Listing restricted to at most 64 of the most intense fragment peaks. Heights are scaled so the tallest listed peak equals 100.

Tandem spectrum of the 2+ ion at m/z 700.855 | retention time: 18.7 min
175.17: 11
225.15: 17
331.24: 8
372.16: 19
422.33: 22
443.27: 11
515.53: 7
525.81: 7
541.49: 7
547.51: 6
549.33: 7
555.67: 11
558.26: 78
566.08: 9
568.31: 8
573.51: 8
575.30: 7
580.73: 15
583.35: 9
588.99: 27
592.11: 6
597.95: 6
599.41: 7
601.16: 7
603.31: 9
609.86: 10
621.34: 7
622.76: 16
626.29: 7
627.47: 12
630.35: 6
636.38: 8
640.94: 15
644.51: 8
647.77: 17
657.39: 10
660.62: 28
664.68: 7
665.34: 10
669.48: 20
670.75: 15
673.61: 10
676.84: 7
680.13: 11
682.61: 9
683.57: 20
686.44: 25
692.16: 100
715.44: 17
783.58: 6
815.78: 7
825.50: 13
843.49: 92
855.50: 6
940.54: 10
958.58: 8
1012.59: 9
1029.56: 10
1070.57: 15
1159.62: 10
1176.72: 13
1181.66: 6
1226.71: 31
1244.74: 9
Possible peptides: {"SHFADKPASERR": "firm"}
Mods: none; Molecular formula: C59H93N21O19; Monoisotopic mass: 1399.6957 Da; Intensity explained: 59%; Bonds covered: 10 of 11; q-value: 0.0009
Labelled peaks:
| m/z | ion |
|---|---|
| 175.17 | y1 |
| 331.24 | y2 |
| 547.51 | y4 |
| 715.44 | y6 |
| 843.49 | y7 |
| 422.33 | y7++ |
| 958.58 | y8 |
| 1029.56 | y9 |
| 515.53 | y9++ |
| 1176.72 | y10 |
| 588.99 | y10++ |
| 657.39 | y11++ |
| 225.15 | b2 |
| 372.16 | b3 |
| 443.27 | b4 |
| 558.26 | b5 |
| 686.44 | b6 |
| 783.58 | b7 |
| 1070.57 | b10 |
| 1226.71 | b11 |
| 825.50 | y7-H2O |
| 940.54 | y8-H2O |
| 1012.59 | y9-NH3 |
| 1159.62 | y10-NH3 |
| 692.16 | precursor-H2O++ |

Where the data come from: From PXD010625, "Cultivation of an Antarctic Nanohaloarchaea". The digesting enzyme was trypsin. Measurements were performed with Orbitrap Fusion Lumos as the instrument. The fragment scans are low resolution (about ±0.5 m/z).